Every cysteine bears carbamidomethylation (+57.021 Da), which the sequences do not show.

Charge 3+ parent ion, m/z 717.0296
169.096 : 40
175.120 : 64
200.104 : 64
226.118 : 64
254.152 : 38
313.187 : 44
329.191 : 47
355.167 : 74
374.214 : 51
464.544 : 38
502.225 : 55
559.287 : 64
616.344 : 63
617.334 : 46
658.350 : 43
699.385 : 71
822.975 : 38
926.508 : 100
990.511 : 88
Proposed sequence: AQIM[Oxidation]VPQEFVGAVM[Oxidation]ELAQR
Probability correct: 90%
Mods: oxidation on M4 and oxidation on M14; Chemical formula: C93H153N25O29S2; Share of listed intensity explained: 62%; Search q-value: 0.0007; Protein match: Elongation factor 4 (lepA, Q97QK5); Species: Streptococcus pneumoniae; Order taken from the database: A1-Q2, M4-V5, P6-V10, G11-M14, E15-L16, A17-Q18
Assigned peaks: {"y1": 175.120, "b2": 200.104, "PQ internal": 226.118, "b3": 313.187, "y3": 374.214, "b5": 559.287, "y5": 616.344, "y6-CH4SO": 699.385, "y9-CH4SO": 926.508, "y9": 990.511}

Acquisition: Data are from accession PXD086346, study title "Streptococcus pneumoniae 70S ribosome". Origin (species): Streptococcus pneumoniae TIGR4. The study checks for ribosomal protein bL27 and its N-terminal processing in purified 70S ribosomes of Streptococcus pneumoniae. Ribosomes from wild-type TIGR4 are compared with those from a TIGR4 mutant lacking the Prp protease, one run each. The proteins underwent trypsin digestion. What were the spectra measured on? Q Exactive HF.